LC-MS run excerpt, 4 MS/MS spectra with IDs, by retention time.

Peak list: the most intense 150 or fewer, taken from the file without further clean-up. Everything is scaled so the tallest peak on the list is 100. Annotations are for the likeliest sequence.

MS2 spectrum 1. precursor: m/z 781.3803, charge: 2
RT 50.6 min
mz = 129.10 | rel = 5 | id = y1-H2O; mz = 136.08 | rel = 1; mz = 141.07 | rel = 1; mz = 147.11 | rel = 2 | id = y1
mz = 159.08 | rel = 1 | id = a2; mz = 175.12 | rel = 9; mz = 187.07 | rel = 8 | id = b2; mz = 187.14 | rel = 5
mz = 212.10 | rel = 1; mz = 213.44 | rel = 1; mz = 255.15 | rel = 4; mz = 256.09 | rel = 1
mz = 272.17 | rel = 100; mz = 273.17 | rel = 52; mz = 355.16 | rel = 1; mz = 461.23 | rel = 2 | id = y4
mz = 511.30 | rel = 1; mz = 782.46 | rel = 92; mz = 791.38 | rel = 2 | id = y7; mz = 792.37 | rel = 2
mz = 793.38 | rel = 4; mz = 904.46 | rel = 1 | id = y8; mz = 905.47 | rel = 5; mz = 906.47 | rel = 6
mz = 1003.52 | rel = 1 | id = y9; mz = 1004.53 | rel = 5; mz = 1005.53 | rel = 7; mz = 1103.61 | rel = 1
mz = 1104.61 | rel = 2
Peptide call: ADEGSVVIC[Carbamidomethyl]GIDQAK, probable, 90%
Modifications: carbamidomethylation on C9
Backbone bonds with an ion: 6 of 14
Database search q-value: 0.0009
Residues the ladder does not order: A1-D2, E3-V6, C9-I11, D12-A14

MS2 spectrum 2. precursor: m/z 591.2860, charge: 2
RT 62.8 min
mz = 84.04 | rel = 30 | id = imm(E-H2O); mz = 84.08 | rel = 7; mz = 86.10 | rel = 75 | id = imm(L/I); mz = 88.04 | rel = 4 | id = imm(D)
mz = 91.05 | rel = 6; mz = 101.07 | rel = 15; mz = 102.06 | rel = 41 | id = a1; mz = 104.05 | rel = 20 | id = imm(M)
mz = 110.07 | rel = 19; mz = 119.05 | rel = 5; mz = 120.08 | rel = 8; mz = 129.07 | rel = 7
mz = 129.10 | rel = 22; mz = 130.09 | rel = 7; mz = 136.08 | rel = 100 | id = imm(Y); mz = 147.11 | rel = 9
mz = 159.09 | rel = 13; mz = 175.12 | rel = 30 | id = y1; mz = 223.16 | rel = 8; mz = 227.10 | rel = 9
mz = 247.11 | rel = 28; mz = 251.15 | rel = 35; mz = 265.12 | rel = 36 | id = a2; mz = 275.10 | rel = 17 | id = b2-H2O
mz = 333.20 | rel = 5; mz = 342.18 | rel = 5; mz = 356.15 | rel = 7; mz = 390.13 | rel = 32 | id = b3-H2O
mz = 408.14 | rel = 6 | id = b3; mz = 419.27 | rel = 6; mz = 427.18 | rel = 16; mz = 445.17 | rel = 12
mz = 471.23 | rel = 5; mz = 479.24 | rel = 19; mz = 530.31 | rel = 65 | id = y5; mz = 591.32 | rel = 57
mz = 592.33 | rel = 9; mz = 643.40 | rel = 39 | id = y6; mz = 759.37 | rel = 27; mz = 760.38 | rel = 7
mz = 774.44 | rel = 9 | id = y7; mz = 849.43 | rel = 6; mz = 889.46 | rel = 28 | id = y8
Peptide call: EYDMLGNLAR, secure, 99%
Modifications: none
Backbone bonds with an ion: 5 of 9
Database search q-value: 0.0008
Residues the ladder does not order: E1-Y2, G6-A9

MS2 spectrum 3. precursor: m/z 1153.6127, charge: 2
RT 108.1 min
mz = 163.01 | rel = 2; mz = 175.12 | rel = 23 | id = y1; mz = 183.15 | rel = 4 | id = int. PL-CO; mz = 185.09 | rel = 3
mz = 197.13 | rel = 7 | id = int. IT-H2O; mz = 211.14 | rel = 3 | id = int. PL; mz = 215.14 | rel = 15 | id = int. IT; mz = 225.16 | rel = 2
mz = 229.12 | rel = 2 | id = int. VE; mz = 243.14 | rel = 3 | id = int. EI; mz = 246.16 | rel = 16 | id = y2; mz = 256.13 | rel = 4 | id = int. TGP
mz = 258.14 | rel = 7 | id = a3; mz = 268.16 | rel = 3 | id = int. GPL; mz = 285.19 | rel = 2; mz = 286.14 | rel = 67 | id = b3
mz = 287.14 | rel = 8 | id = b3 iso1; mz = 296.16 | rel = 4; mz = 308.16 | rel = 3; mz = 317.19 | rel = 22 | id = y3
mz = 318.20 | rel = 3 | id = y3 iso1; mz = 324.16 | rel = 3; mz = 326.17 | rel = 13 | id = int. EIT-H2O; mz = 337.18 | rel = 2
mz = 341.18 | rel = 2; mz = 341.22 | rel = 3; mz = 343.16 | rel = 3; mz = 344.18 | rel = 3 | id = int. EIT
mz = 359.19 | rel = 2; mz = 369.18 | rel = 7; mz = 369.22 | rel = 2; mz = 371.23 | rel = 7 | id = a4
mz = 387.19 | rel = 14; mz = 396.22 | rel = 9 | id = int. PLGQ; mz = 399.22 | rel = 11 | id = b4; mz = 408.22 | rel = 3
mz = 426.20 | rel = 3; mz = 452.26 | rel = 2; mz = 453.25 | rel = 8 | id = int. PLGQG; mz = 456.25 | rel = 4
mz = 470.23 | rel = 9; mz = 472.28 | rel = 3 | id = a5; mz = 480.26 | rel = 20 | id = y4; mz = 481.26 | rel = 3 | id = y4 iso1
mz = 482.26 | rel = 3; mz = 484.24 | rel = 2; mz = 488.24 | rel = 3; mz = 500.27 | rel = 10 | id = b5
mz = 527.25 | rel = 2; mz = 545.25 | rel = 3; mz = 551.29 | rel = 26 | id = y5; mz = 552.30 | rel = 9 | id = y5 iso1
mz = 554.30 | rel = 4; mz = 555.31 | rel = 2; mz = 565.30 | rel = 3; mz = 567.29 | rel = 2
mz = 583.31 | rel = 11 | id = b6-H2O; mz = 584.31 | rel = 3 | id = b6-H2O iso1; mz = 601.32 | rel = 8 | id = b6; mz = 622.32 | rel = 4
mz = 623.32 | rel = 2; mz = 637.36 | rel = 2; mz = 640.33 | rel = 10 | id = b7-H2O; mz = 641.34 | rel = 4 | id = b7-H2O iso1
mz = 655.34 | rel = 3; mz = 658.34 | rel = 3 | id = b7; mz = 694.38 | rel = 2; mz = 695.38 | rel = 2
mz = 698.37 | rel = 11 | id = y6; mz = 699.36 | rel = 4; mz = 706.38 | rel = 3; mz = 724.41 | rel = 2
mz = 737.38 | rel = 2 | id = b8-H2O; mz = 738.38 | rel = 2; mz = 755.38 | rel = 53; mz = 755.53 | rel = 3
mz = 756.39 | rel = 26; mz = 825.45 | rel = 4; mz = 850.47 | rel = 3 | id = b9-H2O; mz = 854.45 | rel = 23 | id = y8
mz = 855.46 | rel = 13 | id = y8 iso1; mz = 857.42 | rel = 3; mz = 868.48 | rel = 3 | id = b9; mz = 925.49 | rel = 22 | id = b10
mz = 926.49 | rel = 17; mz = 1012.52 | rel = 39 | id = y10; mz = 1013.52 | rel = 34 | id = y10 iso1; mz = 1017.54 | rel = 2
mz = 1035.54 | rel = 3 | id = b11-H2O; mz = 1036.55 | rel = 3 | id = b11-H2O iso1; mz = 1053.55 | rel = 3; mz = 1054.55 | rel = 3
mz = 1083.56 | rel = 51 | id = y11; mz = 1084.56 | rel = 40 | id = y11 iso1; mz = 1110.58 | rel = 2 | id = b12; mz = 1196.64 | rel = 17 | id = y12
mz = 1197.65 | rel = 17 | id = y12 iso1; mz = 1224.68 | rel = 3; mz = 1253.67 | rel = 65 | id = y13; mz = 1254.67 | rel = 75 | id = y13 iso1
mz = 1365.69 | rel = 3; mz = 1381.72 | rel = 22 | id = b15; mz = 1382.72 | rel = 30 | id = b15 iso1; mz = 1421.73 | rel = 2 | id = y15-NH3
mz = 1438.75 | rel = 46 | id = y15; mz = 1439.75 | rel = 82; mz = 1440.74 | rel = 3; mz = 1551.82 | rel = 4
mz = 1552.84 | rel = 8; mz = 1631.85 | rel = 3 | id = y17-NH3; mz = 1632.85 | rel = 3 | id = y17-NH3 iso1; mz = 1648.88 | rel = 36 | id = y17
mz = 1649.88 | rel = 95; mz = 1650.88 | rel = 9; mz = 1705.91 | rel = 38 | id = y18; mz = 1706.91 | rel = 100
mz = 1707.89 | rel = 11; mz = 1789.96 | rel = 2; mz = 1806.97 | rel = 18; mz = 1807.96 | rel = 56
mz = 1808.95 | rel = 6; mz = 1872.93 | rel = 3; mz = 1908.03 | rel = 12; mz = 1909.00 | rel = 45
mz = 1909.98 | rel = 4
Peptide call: GVEITTGPLGQGLASAVGFAYAAR, secure, 99%
Modifications: none
Backbone bonds with an ion: 19 of 23
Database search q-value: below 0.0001
Residues the ladder does not order: G1-E3, P8-L9, V17-G18

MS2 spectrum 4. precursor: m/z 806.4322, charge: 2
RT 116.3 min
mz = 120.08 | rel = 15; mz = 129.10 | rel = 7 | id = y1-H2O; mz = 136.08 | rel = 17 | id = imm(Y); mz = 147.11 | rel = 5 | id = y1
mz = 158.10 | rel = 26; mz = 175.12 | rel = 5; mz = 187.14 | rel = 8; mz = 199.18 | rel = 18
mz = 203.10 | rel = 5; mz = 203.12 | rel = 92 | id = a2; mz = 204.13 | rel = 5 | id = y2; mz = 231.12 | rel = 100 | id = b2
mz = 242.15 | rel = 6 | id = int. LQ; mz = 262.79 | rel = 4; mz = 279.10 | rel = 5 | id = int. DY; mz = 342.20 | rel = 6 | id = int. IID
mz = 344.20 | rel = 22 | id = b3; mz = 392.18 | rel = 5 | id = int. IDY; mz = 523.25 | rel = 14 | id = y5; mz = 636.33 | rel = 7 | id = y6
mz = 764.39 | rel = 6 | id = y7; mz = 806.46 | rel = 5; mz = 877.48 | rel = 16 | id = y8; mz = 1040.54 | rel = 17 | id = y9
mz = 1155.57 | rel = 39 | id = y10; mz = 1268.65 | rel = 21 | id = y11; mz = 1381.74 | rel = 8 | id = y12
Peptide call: MVIIDYLQLMTSGK, secure, 99%
Modifications: none
Backbone bonds with an ion: 10 of 13
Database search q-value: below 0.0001
Residues the ladder does not order: M1-V2, M10-S12

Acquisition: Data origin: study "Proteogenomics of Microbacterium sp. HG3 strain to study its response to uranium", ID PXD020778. In terms of species, the sample is from Microbacterium sp. The sample: strain: HG3. Proteolysis was carried out with trypsin. Recorded on Q Exactive HF.